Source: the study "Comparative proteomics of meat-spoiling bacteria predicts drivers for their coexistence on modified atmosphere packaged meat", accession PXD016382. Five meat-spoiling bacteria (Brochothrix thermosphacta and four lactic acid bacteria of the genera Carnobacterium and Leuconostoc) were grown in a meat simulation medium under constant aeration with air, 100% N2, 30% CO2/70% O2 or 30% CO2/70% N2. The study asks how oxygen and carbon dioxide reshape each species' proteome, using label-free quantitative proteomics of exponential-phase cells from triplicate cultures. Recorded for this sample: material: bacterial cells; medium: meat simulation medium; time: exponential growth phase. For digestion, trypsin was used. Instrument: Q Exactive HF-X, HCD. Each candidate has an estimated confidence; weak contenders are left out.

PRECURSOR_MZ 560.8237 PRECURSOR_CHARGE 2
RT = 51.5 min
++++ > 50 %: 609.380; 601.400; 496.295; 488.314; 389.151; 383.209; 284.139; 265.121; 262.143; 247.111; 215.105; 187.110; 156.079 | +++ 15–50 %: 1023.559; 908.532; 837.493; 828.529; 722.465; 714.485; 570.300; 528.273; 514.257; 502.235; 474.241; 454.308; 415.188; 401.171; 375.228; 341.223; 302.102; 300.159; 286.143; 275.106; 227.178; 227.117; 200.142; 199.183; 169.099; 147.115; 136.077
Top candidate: EYNIILIDK
Conf.: 99%
Modified residues: none
Calculated mass: 1119.6176 Da
Precursor mass error: +13.6 ppm
Order not fixed by the main ion series: E1-Y2
Fragment assignments:
* 136.077 = immonium Y
* 147.115 = y1
* 262.143 = y2
* 265.121 = a2
* 275.106 = b2-H2O
* 341.223 = internal NII
* 375.228 = y3
* 389.151 = b3-H2O
* 454.308 = internal NIIL
* 488.314 = y4
* 502.235 = b4-H2O
* 601.400 = y5
* 714.485 = y6
* 828.529 = y7